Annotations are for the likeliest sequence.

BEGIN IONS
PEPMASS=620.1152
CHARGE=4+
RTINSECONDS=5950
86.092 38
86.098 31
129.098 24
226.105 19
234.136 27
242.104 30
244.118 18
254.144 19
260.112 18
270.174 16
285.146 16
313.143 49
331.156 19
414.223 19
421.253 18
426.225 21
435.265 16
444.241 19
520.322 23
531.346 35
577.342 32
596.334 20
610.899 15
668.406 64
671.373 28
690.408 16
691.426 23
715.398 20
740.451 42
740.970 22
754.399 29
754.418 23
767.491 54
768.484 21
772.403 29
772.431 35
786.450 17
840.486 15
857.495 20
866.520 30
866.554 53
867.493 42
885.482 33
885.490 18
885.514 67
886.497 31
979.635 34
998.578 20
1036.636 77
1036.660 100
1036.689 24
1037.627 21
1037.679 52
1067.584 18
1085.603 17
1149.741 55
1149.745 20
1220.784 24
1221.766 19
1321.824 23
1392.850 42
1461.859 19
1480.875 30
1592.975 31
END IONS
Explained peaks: Imm-L/I (86.098), y12++ (610.899), b7 (671.373), y15++ (740.451), b8-H2O (754.418), y7 (767.491), b8 (772.431), y8 (866.554), b9-H2O (867.493), b9 (885.514), y9 (979.635), b10 (998.578), y10 (1036.660), b11 (1085.603), y11 (1149.741), y12 (1220.784), y13 (1321.824), y14 (1392.850), y15-H2O (1461.859), y16 (1592.975)
Call: VADKVGTTLLSATAIGIVAHVLLSK
Estimated confidence: 99%
Mods: none | Error: -12.6 ppm | Backbone bonds with an ion: 12 of 24 | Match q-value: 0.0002 | Protein: Ni/Fe hydrogenase (ECC12_01715, A0A438PWL3)

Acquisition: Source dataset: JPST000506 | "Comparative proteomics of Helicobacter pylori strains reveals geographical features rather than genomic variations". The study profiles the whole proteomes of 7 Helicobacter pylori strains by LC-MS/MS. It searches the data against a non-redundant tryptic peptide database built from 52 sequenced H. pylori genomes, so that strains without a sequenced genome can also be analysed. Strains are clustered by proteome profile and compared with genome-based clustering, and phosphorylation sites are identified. Sample details: organism: Helicobacter pylori. Protease for the digest: trypsin.